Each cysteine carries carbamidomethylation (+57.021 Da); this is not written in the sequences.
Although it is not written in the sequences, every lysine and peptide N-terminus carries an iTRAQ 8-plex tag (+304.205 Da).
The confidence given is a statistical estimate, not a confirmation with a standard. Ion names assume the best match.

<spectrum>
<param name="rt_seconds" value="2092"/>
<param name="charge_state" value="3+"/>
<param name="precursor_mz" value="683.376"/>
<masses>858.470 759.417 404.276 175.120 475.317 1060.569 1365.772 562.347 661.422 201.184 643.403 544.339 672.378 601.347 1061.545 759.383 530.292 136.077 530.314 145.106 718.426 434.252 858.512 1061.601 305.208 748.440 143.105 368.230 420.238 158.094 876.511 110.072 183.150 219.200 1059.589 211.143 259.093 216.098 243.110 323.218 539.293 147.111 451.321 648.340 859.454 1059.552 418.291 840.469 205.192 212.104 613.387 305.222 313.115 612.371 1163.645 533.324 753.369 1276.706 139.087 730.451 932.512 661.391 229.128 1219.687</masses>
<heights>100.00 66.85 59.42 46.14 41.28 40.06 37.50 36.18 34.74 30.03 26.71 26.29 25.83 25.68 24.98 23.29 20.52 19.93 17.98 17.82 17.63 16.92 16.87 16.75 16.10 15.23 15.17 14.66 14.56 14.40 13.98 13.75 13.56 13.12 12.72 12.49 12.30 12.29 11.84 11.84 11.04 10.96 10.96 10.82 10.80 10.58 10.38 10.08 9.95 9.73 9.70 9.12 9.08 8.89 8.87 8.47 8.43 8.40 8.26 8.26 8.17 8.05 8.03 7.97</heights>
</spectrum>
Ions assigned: 158.094 [y1-NH3]; 175.120 [y1]; 216.098 [int SQ]; 229.128 [y2-NH3]; 243.110 [int QN]; 404.276 [b1]; 475.317 [b2]; 530.314 [y5]; 544.339 [b3-H2O]; 562.347 [b3]; 601.347 [y6]; 643.403 [b4-H2O]; 661.422 [b4]; 672.378 [y7]; 730.451 [b5-H2O]; 748.440 [b5]; 759.417 [y8]; 840.469 [y9-H2O]; 858.470 [y9]; 858.512 [b6-H2O]; 876.511 [b6]; 1059.589 [b8-H2O]; 1060.569 [b8-NH3]
ID: VASVSQNSIVSAAGNIAR, probability 90%
Elemental formula: C79[13C]7H150N27[15N]O29 | Intensity explained: 54% | From protein: Nucleoporin 155 (NUP155, A0ABI7ZY25) | Location: 315-332 | Species: Felis catus | Neutral mass: 2047.106 Da

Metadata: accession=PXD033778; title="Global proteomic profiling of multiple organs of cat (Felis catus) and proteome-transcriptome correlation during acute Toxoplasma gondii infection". The sample under study is from Felis catus. Sample details: time: 7 days post-infection. The enzyme used for digestion was trypsin. Instrument = TripleTOF 5600.